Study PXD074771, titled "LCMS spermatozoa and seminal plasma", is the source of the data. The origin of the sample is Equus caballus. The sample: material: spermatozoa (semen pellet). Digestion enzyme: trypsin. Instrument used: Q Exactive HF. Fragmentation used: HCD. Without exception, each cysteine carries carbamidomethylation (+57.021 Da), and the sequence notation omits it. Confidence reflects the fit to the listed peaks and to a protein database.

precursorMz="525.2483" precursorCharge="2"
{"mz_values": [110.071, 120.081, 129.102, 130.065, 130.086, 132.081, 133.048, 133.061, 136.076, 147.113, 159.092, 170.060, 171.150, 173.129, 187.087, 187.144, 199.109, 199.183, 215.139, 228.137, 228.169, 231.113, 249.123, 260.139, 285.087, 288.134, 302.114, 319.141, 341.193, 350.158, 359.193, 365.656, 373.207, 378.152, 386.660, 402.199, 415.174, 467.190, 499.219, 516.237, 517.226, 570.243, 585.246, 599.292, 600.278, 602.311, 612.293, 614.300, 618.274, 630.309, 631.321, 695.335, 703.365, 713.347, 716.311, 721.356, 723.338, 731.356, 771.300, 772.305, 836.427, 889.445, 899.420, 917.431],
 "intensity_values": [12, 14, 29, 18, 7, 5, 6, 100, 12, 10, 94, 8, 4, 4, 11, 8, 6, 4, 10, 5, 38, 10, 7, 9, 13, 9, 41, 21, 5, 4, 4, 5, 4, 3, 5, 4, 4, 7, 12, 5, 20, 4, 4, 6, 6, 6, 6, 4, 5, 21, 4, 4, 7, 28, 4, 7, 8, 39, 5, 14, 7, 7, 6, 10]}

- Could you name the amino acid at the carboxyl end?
  The residue is asparagine (N).

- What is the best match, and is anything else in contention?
  #1 KSDADLTWN	confident

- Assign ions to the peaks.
  133.06,y1
159.09,imm. W
187.14,int(LT-CO)
199.11,b2-NH3
215.14,int(LT)
260.14,int(TW-CO)
288.13,int(TW)
302.11,y2-NH3
319.14,y2
402.20,b4
499.22,b5-H2O
517.23,b5
602.31,a6
612.29,b6-H2O
630.31,b6
703.37,a7
713.35,b7-H2O
731.36,b7
889.45,a8
899.42,b8-H2O
917.43,b8

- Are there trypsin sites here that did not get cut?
  Yes; the enzyme missed 1, after K1.